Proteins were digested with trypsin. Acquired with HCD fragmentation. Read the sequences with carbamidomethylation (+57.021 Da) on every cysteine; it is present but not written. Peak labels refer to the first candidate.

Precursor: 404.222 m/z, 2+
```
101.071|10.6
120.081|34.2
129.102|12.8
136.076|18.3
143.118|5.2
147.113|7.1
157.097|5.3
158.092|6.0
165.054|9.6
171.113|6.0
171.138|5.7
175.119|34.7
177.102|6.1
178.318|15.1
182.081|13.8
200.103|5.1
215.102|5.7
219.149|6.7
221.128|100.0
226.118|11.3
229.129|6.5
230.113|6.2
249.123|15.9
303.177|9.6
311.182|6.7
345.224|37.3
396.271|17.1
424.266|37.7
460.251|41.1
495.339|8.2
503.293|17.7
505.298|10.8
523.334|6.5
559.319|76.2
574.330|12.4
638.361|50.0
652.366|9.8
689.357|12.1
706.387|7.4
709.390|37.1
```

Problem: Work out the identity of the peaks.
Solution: 175.119 y1, 345.224 y3, 460.251 y4, 559.319 y5, 706.387 y6, 249.123 b2, 158.092 y1-NH3, 229.129 y2-NH3, 689.357 y6-NH3, 221.128 a2, 143.118 internal VA-CO, 171.113 internal VA, 215.102 internal VD, 120.081 immonium F

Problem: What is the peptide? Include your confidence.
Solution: TFVDVAR
Confidence: near certain

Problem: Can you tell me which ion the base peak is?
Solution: m/z 221.128 is due to a2, that is, the first 2 residues (TF), charge 1+, minus CO.

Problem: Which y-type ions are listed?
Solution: y1, y3, y4, y5 and y6.

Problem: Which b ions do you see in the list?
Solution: b2.